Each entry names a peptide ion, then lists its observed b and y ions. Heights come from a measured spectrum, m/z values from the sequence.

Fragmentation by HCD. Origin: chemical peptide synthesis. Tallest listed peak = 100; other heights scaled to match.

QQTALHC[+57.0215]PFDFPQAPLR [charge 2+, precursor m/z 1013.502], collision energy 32
175.119 12 y1
257.124 4 b2
385.256 12 y3
429.209 4 b4
456.293 7 y4
542.293 5 b5
679.352 13 b6
681.404 24 y6
742.859 6 y12(2+)
828.473 95 y7
839.383 5 b7
885.443 4 y15(2+)
943.500 6 y8
1187.621 100 y10
1347.651 57 y11
1484.710 38 y12
1597.794 12 y13

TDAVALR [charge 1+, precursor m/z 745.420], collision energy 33
175.119 32 y1
217.082 5 b2
288.119 26 b3
288.203 4 y2
359.240 4 y3
387.187 11 b4
458.225 13 b5
529.346 100 y5

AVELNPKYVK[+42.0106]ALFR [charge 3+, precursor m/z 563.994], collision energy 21
171.113 14 b2
300.155 6 b3
322.187 1 y2
338.711 1 y5(2+)
388.245 1 y6(2+)
413.239 2 b4
435.271 2 y3
506.309 5 y4
527.282 2 b5
533.824 1 y8(2+)
582.350 19 y9(2+)
592.837 2 b10(2+)
628.356 1 b11(2+)
639.372 18 y10(2+)
676.414 3 y5
695.914 24 y11(2+)
760.435 100 y12(2+)
809.969 3 y13(2+)
915.493 1 b8
938.546 1 y7
1014.562 1 b9